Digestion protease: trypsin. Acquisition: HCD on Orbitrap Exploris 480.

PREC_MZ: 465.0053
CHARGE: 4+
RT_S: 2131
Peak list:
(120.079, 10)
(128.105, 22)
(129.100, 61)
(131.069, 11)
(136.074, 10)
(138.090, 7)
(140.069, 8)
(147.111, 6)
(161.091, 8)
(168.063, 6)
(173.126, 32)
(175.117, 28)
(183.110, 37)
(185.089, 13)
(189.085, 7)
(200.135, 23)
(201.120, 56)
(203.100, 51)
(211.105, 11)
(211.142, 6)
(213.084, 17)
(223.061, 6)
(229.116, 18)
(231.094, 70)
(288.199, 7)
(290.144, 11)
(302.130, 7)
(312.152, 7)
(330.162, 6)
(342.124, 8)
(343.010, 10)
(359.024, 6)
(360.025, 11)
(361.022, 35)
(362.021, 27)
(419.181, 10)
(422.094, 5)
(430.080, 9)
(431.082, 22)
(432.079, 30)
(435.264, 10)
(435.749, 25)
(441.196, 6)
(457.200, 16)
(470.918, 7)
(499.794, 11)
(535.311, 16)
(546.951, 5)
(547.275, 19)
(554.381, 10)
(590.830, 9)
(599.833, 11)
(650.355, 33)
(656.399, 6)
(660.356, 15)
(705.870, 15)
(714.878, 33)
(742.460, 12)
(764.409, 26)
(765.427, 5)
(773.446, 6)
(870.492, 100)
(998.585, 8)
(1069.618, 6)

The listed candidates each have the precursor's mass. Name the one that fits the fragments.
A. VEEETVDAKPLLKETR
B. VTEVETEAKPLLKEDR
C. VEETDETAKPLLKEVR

B, VTEVETEAKPLLKEDR. Matched b and y ions by option: 2 for A, 17 for B and 2 for C.

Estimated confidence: 0.99
Explained peaks:
173.13 a2
175.12 y1
183.11 b2-H2O
200.14 internal AK
201.12 b2
203.10 internal TE-CO
211.11 internal EV-H2O
211.14 internal PL
213.08 internal TE-H2O
229.12 internal EV
231.09 internal TE
290.14 y2
302.13 internal TEA
312.15 b3-H2O
330.16 b3
419.18 y3
435.75 y7++
499.79 y8++
535.31 y9++
547.28 y4
590.83 y10-H2O++
599.83 y10++
650.36 y11++
660.36 y5
705.87 y12-H2O++
714.88 y12++
764.41 y13++
773.45 y6
870.49 y7
998.59 y8
1069.62 y9